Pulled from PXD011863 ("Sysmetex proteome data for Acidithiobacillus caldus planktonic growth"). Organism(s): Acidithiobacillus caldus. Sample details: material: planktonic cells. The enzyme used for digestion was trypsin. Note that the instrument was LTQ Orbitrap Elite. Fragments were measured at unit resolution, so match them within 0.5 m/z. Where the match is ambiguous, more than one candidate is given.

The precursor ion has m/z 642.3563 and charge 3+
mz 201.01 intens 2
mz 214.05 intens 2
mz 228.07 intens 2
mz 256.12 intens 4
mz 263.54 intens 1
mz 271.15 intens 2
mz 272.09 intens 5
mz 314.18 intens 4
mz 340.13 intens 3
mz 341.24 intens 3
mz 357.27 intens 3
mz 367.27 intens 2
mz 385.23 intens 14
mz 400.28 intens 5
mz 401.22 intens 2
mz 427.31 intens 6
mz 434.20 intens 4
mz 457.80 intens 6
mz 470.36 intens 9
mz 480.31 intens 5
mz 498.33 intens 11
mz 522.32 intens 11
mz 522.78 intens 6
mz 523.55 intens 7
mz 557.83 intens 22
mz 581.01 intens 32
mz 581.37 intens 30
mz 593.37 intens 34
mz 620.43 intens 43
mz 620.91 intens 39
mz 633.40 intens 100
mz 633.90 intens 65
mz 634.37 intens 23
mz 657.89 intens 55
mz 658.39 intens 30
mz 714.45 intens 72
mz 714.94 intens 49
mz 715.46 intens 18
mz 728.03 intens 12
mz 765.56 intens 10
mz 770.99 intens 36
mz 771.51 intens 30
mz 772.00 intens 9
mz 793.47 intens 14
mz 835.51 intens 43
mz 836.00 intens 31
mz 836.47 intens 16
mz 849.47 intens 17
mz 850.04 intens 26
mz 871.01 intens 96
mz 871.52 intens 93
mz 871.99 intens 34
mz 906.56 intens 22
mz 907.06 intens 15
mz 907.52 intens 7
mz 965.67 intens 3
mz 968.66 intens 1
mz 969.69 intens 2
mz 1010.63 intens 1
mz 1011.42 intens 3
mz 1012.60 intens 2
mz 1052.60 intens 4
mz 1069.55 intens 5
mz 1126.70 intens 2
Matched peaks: 457.80 [y8 2+] | 522.32 [y9 2+] | 557.83 [y10 2+] | 593.37 [y11 2+] | 657.89 [y12 2+] | 714.45 [y13 2+] | 770.99 [y14 2+] | 835.51 [y15 2+] | 871.01 [y16 2+] | 581.01 [y16 3+] | 906.56 [y17 2+] | 256.12 [b3] | 385.23 [b4] | 498.33 [b5] | 1011.42 [b10] | 480.31 [b5-H2O] | 793.47 [b8-H2O] | 357.27 [a4] | 470.36 [a5] | 1012.60 [b10 M+1]
Putative IDs:
#1 LAAEILEAAENRGNAVRK	99%
Mods: none
Precursor error: -1.0 ppm
Explained intensity: 39%
From protein: Small ribosomal subunit protein uS7 (rpsG, A0A1E7YQM9)
Stretches of unproven order: N11-K18